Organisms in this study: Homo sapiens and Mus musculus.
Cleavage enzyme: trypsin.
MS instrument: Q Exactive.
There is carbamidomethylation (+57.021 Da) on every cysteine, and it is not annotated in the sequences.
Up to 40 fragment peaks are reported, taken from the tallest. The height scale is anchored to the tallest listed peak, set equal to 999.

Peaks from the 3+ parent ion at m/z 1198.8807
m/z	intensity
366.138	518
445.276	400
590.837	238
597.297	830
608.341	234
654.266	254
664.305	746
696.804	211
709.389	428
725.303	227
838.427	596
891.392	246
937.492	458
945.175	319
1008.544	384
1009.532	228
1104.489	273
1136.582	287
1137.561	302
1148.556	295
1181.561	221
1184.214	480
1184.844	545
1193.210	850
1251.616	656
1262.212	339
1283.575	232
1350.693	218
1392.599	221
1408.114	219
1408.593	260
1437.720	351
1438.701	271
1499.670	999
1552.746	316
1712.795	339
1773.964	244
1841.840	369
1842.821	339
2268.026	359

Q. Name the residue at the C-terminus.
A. It is lysine (K).

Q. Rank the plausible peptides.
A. NICHEAKNYFDFTLECDSVDQAVETYGLQK
Confidence: very strong

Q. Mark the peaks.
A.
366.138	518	n/a
445.276	400	y4
590.837	238	n/a
597.297	830	n/a
608.341	234	y5
654.266	254	b5
664.305	746	n/a
696.804	211	b11++
709.389	428	y6
725.303	227	b6
838.427	596	y7
891.392	246	n/a
937.492	458	y8
945.175	319	n/a
1008.544	384	y9
1009.532	228	n/a
1104.489	273	n/a
1136.582	287	y10
1137.561	302	n/a
1148.556	295	n/a
1181.561	221	n/a
1184.214	480	n/a
1184.844	545	n/a
1193.210	850	prec-NH3+++
1251.616	656	y11
1262.212	339	n/a
1283.575	232	n/a
1350.693	218	y12
1392.599	221	b11
1408.114	219	n/a
1408.593	260	n/a
1437.720	351	y13
1438.701	271	n/a
1499.670	999	n/a
1552.746	316	y14
1712.795	339	y15
1773.964	244	n/a
1841.840	369	y16
1842.821	339	n/a
2268.026	359	n/a

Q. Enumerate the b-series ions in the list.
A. b5, b6 and b11.

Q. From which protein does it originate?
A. Clustered mitochondria protein homolog (Cluh, Q5SW19, Mus musculus), residues 899 to 928.